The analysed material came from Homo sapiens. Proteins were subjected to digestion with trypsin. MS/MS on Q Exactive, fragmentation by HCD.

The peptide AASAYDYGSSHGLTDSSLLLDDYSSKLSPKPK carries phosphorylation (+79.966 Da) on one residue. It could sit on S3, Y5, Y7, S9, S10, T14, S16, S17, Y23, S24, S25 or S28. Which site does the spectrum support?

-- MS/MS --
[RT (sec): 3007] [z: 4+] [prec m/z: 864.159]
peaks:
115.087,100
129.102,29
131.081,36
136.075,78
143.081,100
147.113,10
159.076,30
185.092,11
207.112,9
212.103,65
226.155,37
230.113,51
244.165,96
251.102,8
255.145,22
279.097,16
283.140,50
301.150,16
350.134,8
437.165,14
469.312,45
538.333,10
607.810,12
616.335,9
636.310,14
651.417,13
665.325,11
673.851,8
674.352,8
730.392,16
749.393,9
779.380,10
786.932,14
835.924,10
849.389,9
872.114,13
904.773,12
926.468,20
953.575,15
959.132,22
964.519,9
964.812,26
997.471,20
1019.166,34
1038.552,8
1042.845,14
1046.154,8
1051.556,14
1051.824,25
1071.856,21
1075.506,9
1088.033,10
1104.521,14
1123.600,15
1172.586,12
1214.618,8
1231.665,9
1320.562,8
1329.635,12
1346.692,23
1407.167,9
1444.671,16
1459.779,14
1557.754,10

y5 at 636.310 and y6 at 749.393 can be explained by S28 but not by S25. Localization to S28 is in line with y5 at 636.310, y6 at 749.393 and y8 at 964.519; localization to S24 is not. For y5 at 636.310, y8 at 964.519 and y9 at 1051.556, S28 gives a match and placement on Y23 gives none. The site is S28, and the peptide is written AASAYDYGSSHGLTDSSLLLDDYSSKLS(+79.97)PKPK.

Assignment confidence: 99%
Peak annotations:
mz,ion
115.087,a2
143.081,b2
244.165,y2
136.075,imm(Y)
212.103,b3-H2O
230.113,b3
283.140,b4-H2O
469.312,y4
226.155,y2-H2O
131.081,internal-AS-CO
159.076,internal-AS
129.102,y1-H2O
1051.824,y28+++
1346.692,y12-H3PO4
959.132,y26+++
997.471,y27+++
279.097,internal-YD
1444.671,y12
730.392,y13-H3PO4++
301.150,b4
1123.600,y21-H3PO4++
953.575,y9-H3PO4
786.932,y14-H3PO4++
1051.556,y9
1459.779,y13-H3PO4
437.165,internal-SAYD
1104.521,y30+++
636.310,y5
651.417,y6-H3PO4
607.810,y10++
1172.586,y21++
1329.635,y11
904.773,y25+++
665.325,y11++
538.333,y5-H3PO4
1557.754,y13
779.380,y13++
835.924,y14++
147.113,y1
1231.665,y11-H3PO4
964.519,y8
1075.506,y29+++
616.335,y11-H3PO4++
749.393,y6
251.102,internal-YS
1038.552,y19-H3PO4++
1214.618,y10
350.134,internal-AYD
674.352,y12-H3PO4++ isotope
673.851,y12-H3PO4++